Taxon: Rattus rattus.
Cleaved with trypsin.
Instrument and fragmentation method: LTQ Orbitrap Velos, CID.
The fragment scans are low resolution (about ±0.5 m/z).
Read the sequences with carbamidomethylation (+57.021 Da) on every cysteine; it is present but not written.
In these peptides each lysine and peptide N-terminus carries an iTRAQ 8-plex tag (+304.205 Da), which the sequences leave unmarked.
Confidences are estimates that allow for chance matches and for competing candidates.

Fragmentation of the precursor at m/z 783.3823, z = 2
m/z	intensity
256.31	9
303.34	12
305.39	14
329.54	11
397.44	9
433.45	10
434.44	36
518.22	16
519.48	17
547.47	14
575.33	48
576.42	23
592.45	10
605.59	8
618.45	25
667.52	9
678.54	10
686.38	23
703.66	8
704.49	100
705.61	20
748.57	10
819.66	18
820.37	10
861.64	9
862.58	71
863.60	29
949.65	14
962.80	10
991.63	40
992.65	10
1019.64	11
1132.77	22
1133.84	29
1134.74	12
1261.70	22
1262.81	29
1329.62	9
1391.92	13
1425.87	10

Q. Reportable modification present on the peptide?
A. No, none to report.

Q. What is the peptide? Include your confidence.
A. ELAEDEPSTDR (very high)

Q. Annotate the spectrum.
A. [(434.44, "b1"), (519.48, "a2"), (547.47, "b2"), (575.33, "y5"), (576.42, "y5 isotope"), (618.45, "b3"), (686.38, "y6-H2O"), (704.49, "y6"), (705.61, "y6 isotope"), (819.66, "y7"), (862.58, "b5"), (863.60, "b5 isotope"), (991.63, "b6"), (992.65, "b6 isotope"), (1019.64, "y9"), (1132.77, "y10"), (1391.92, "b10")]

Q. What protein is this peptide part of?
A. Hepatoma-derived growth factor-related protein 2 (Hdgfl2, Q925G1, Rattus norvegicus), residues 583 to 593; number of other genes with the same peptide: 1.